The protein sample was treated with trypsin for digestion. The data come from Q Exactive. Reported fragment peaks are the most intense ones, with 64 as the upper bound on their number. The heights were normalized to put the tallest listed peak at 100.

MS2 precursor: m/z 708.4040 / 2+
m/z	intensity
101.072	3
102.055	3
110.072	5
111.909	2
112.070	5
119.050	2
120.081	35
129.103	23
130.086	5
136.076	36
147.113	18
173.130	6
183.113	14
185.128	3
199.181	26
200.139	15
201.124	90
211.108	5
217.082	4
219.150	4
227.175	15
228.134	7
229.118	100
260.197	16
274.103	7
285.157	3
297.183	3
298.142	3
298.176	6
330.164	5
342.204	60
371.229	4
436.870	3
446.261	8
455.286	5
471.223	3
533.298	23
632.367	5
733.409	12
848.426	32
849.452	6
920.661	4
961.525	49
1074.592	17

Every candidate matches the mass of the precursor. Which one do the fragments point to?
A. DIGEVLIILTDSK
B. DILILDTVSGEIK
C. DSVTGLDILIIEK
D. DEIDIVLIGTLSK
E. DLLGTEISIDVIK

B, that is, DILILDTVSGEIK.

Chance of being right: 99%
Ions assigned:
229.12 b2
201.12 a2
342.20 b3
961.53 y9
848.43 y8
199.18 int IL-CO
129.10 y1-H2O
533.30 y5
147.11 y1
1074.59 y10
260.20 y2
227.18 int IL
733.41 y7
446.26 y4
274.10 int SGE
455.29 b4
330.16 int LDT
211.11 b2-H2O
130.09 y1-NH3
632.37 y6
371.23 y3-H2O
217.08 int DT
102.06 Imm-E